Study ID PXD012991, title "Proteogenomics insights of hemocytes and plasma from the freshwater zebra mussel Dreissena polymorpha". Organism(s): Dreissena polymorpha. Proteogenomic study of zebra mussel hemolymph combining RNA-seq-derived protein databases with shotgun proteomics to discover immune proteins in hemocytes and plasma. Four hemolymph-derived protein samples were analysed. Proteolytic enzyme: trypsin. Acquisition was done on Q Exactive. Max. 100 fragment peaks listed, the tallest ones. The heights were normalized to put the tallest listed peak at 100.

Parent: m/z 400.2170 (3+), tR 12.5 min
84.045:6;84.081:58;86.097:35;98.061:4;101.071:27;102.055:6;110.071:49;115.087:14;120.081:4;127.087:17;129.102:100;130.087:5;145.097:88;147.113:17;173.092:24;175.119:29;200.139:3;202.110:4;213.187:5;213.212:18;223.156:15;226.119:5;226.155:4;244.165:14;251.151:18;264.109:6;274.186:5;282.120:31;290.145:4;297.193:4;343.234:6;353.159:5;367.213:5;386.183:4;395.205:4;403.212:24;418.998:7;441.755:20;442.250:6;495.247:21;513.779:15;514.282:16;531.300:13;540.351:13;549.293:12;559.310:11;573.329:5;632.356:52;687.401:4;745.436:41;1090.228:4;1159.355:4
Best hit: TASGHLTKPMR [near certain, 99%]
Chemical formula: C50H87N17O15S
Theoretical neutral mass: 1197.6288 Da
Mass error: +0.3 ppm
Explained intensity: 63%
Bonds covered: 8 of 10
Protein: ALIX V-shaped domain-containing protein (DPMN_056792, A0A9D4HTJ0)
Location: 142-152
Protein's organism: Dreissena polymorpha
Observed mass: 1197.629 Da
Residues the ladder does not order: S3-G4, P9-M10
Annotated peaks:
mz,ion
84.081,imm(K-NH3)
86.097,imm(L/I)
110.071,imm(H)
145.097,a2
173.092,b2
175.119,y1
202.110,y3²⁺
223.156,internal-HL-CO
226.155,internal-KP
251.151,internal-HL
264.109,internal-SGH-H2O
282.120,internal-SGH
343.234,internal-LTK
353.159,internal-ASGH
386.183,y3-NH3
395.205,internal-SGHL
403.212,y3
441.755,y7²⁺
513.779,y9²⁺
514.282,y4-NH3
531.300,y4
549.293,y10²⁺
632.356,y5
745.436,y6